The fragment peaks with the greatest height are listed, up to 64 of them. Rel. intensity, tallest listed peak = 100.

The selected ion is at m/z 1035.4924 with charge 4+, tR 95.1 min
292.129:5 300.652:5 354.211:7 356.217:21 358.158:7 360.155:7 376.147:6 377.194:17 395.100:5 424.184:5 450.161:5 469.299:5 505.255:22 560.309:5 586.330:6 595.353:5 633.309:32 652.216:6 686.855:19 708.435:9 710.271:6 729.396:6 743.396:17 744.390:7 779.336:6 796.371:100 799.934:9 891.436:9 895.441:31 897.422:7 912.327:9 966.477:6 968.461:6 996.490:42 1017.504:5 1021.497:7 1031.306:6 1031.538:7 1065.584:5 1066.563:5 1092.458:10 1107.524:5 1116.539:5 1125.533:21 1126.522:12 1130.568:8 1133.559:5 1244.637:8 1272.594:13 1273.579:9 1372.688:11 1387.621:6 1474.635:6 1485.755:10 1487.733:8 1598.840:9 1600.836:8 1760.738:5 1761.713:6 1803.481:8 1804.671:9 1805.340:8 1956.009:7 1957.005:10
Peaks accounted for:
ion	m/z
y3	377.19
y4	505.26
y5	633.31
y6	796.37
y7	895.44
y8	996.49
y9	1125.53
y10	1272.59
y11	1387.62
y12	1474.64
y15	1760.74
y18^2+	1092.46
b3	356.22
b4	469.30
b8	891.44
b10	1116.54
b11	1244.64
b12	1372.69
b12^2+	686.86
b13	1485.76
b13^2+	743.40
b14	1598.84
b14^2+	799.93
b17	1956.01
y6-NH3	779.34
y9-H2O	1107.52
b6-H2O	595.35
internal YQ	292.13
internal PQK	354.21
internal IED	358.16
internal YDP	376.15
internal PYY	424.18
internal YGND	450.16
internal PQKQLI	708.44
internal PYYGND	710.27
b17 iso1	1957.01
Interpretation: IELLGSYDPQKQLIIEDPYYGNDSDFETVYQQCVR (high, 99%)
Modifications: none; Molecular formula: C185H276N44O62S; Precursor mass error: -2.7 ppm; Matched intensity: 73%; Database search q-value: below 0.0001; Protein: Low molecular weight phosphotyrosine protein phosphatase (ACP1, P24666); Residues: 114-148; Protein's organism: Homo sapiens; Measured neutral mass: 4137.940 Da

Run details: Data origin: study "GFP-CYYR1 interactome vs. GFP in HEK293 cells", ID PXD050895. The sample originates from Homo sapiens. The study asks which proteins interact with the previously uncharacterised protein CYYR1. HEK293 cells were transfected with GFP-CYYR1 or GFP alone, and lysates were purified on GFP-Trap resin and compared by label-free quantitative proteomics, with five biological replicates per condition. Sample conditions: strain: HEK293; material: cell lysate; extract: GFP-Trap affinity pull-down. Protease: trypsin. The measurements used Q Exactive HF-X as the mass spectrometer and HCD for fragmentation.